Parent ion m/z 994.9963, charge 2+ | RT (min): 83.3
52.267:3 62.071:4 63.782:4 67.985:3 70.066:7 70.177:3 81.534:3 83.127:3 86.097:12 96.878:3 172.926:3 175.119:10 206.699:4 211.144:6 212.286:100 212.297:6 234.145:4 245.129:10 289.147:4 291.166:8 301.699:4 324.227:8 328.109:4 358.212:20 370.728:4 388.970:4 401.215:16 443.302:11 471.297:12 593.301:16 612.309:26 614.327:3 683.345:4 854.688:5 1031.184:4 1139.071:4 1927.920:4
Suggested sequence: FPLIYEEQGQTAPNPER
Est. probability: 90%
Calculated mass: 1987.9640 Da
Precursor mass error: +7.1 ppm
Cleavages seen: 7 of 16
Taxon: Cryptococcus neoformans
Observed mass: 1987.978 Da
Order taken from the database: F1-P2, Y5-T11, P13-N14, P15-E16
Interpreted peaks: 175.119 y1 | 401.215 y3 | 612.309 y5 | 683.345 y6 | 245.129 b2 | 358.212 b3 | 471.297 b4 | 443.302 a4 | 324.227 int(PLI) | 70.066 P immonium | 86.097 L/I immonium

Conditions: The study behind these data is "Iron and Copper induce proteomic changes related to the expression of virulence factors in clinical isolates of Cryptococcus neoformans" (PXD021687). The sample was taken from Cryptococcus neoformans VNI. The digesting enzyme was trypsin. MS used: Q Exactive HF.